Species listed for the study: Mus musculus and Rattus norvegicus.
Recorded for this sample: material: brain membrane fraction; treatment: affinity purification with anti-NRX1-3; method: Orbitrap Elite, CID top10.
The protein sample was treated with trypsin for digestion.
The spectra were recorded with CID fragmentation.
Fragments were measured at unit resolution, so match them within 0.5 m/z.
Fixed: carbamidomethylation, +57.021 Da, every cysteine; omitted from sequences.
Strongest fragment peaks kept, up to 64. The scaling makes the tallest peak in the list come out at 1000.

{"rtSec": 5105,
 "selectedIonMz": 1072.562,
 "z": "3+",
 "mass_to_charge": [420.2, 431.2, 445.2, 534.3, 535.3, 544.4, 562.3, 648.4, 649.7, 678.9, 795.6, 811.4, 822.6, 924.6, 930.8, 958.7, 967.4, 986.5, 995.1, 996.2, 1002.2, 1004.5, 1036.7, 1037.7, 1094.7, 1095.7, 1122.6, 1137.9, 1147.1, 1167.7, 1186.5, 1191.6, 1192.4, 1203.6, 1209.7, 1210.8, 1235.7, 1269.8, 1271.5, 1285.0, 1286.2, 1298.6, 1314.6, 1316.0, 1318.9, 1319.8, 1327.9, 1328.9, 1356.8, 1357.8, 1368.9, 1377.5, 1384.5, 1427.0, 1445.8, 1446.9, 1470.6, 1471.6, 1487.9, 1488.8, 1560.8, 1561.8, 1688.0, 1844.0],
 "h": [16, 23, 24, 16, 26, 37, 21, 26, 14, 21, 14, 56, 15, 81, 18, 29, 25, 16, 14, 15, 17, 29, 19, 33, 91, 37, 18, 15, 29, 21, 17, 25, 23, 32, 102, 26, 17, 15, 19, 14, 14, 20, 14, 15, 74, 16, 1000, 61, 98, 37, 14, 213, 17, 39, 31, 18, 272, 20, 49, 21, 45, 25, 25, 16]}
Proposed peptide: YISVVPSSFIGHLQSLMFN[+0.9840]GLLYIDLCK [probable, 95%]
Modifications: deamidation on N19; Matched intensity: 74%; Bond coverage: 14 of 27; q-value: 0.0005; Measured neutral mass: 3214.664 Da; Order taken from the database: Y1-I2, P6-Q14, S15-L16, D25-K28
Fragment ions:
b4-H2O: 445.2
y4: 535.3
b5-H2O: 544.4
b5: 562.3
y5: 648.4
y11²⁺: 678.9
y6: 811.4
y7: 924.6
y8: 1037.7
y9: 1094.7
y9 iso1: 1095.7
y10: 1209.7
y10 iso1: 1210.8
y23-H2O²⁺: 1318.9
y23²⁺: 1327.9
y11: 1356.8
y11 iso1: 1357.8
y24²⁺: 1377.5
y25²⁺: 1427.0
y26²⁺: 1470.6
y12: 1487.9
y12 iso1: 1488.8
y14: 1688.0